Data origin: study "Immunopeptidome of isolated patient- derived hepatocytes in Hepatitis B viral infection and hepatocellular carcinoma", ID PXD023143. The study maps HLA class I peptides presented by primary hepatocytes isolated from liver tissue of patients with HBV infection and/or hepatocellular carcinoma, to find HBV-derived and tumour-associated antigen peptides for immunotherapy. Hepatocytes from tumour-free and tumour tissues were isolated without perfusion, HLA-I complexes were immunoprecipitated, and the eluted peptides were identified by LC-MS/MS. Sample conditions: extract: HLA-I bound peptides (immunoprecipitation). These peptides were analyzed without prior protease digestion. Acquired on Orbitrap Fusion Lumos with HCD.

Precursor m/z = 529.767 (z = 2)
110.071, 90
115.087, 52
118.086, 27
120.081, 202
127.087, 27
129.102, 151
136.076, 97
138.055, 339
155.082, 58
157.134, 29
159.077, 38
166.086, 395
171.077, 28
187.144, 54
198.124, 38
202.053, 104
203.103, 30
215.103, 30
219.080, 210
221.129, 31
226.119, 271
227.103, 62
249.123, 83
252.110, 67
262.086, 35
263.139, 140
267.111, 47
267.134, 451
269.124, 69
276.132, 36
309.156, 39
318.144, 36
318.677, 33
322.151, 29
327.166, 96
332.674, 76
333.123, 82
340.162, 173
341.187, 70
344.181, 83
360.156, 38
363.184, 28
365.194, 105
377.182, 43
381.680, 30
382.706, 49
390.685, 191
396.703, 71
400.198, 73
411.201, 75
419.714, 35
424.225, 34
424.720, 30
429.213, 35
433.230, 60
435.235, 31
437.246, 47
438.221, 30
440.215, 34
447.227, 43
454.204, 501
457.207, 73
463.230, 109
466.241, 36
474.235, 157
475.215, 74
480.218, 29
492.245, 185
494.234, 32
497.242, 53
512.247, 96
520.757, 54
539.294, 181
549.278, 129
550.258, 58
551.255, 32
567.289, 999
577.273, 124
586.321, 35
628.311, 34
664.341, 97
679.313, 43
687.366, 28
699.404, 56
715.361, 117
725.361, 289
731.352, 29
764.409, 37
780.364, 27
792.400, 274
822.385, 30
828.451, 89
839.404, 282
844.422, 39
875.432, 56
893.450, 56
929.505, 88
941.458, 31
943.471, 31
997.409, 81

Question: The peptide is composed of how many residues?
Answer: Peptide length = 9 residues.

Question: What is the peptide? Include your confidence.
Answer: TTHNIPQTF
Match probability: 99%

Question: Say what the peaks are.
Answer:
ion	m/z
immonium H	110.07
immonium F	120.08
y1	166.09
internal PQ-CO	198.12
b2	203.10
internal PQ	226.12
y2-H2O	249.12
internal HN	252.11
y2	267.13
internal PQT-H2O	309.16
b3-H2O	322.15
internal PQT	327.17
b6^2	332.67
b3	340.16
internal HNI	365.19
y3-H2O	377.18
b7^2	396.70
y7-H2O^2	419.71
b8-H2O^2	438.22
b8^2	447.23
b4	454.20
internal THNI	466.24
y4-H2O	474.24
y4-NH3	475.22
y4	492.25
precursor-H2O^2	520.76
a5	539.29
b5-H2O	549.28
b5-NH3	550.26
b5	567.29
b6	664.34
a7	764.41
b7	792.40
y7-NH3	839.40
b8-H2O	875.43
b8	893.45

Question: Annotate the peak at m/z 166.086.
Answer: m/z 166.086 is due to y1, that is, the last residue (F), charge 1+.

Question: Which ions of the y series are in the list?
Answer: y1, y2 and y4.